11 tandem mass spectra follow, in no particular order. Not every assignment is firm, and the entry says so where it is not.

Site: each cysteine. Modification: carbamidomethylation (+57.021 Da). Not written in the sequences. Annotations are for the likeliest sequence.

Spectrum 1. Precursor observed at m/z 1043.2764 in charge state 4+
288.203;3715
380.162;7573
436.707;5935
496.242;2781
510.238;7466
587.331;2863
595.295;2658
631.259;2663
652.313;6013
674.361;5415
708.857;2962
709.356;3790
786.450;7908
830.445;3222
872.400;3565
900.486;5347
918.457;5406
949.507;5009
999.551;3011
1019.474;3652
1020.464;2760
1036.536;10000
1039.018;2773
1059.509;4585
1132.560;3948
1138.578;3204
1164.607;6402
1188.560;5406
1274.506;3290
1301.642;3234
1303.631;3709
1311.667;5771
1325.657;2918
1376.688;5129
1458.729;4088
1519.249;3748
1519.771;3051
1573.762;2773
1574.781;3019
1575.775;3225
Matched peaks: no assignments
Candidate sequences: unidentified

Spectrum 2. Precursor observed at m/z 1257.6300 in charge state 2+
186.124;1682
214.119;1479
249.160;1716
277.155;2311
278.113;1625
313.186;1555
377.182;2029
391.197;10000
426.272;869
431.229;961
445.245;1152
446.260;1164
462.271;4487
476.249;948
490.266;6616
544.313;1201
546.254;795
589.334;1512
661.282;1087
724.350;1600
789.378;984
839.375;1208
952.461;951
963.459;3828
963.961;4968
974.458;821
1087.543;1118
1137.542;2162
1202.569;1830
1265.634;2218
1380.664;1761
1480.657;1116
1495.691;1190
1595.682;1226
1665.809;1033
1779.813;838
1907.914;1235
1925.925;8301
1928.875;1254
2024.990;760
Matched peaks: no assignments
Candidate sequences: unassigned

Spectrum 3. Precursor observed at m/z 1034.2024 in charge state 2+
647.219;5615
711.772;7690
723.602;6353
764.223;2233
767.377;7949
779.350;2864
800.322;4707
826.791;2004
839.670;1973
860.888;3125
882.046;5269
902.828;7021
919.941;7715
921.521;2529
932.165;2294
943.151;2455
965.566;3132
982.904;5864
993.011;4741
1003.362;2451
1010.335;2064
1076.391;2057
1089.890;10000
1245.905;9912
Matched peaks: no assignments
Candidate sequences: no confident match

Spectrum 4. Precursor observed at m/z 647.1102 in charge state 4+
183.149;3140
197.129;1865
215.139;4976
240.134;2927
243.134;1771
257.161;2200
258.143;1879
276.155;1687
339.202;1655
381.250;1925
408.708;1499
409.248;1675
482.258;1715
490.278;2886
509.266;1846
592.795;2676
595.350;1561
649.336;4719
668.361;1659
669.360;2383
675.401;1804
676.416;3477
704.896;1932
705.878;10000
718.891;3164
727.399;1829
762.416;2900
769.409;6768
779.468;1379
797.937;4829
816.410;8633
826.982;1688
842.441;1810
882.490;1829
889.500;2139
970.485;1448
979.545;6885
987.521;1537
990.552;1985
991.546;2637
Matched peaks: no assignments
Candidate sequences: unknown

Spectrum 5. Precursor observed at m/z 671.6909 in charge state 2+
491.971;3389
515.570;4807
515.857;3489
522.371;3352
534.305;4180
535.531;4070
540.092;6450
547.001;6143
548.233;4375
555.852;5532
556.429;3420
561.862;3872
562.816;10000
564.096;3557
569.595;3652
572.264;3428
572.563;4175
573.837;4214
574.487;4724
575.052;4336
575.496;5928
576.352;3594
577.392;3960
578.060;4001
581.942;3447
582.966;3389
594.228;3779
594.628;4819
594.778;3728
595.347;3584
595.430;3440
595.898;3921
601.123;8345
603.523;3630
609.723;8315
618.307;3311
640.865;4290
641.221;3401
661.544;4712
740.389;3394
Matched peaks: no assignments
Candidate sequences: unidentified

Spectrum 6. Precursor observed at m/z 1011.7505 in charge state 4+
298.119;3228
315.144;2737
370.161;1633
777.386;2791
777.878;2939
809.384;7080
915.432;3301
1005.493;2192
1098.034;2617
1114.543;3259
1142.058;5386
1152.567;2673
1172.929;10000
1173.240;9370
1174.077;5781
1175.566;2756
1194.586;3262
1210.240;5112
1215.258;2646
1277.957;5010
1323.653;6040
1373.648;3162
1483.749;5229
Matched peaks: no assignments
Candidate sequences: no reliable match

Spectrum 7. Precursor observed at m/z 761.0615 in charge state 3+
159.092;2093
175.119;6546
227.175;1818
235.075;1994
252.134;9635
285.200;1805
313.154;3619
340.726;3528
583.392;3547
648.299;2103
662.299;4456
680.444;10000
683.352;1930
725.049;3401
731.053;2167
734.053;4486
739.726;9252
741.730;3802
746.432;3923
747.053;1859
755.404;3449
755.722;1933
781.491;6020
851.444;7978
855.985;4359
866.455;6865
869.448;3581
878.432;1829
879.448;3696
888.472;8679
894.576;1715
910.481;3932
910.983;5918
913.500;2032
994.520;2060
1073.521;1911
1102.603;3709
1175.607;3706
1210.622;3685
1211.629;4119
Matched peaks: no assignments
Candidate sequences: no peptide assigned

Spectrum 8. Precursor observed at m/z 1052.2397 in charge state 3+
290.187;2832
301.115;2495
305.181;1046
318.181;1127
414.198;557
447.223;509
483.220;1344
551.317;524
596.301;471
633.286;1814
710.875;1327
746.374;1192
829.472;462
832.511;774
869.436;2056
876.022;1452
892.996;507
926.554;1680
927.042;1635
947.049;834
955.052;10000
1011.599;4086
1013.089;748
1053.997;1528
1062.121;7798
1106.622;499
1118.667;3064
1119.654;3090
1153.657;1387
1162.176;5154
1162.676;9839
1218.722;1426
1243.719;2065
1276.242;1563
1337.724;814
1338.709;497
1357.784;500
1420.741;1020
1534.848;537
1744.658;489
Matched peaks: no assignments
Candidate sequences: no confident match

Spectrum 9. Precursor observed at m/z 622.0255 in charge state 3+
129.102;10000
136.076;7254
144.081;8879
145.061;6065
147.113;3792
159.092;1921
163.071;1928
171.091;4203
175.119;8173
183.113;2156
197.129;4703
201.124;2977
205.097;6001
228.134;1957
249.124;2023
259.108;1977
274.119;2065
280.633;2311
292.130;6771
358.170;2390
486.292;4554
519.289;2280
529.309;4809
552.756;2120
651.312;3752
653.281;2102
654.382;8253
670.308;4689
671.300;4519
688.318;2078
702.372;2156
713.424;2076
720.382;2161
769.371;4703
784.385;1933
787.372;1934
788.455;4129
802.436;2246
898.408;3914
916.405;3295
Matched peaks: no assignments
Candidate sequences: no confident match

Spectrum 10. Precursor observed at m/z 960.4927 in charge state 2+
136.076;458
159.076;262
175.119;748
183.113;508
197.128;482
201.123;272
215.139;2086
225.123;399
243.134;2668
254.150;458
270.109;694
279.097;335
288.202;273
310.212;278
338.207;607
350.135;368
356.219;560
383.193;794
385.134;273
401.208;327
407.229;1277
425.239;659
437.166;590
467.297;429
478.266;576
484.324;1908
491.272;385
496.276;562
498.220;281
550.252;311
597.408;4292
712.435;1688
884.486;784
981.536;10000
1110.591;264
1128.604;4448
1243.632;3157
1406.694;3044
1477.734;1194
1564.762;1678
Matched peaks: no assignments
Candidate sequences: no confident match

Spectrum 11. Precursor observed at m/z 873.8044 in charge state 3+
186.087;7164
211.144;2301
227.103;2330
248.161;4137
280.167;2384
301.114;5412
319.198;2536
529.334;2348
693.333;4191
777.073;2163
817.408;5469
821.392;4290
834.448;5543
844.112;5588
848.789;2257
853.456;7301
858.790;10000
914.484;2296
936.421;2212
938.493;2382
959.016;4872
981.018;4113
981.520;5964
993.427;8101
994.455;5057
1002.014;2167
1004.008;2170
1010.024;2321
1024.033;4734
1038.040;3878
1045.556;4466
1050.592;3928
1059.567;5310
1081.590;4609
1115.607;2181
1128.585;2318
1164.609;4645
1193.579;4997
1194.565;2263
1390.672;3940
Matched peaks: no assignments
Candidate sequences: unassigned

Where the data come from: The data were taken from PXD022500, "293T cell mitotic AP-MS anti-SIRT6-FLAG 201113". The material is from Homo sapiens. Conditions of this sample: strain: HEK293T; material: cells; treatment: paclitaxel (mitotic arrest); time: mitosis; medium: DMEM with 10% fetal bovine serum; extract: anti-FLAG immunoprecipitation, in-gel digest. Proteolytic enzyme: trypsin. Instrument = Q Exactive HF; fragmentation = HCD.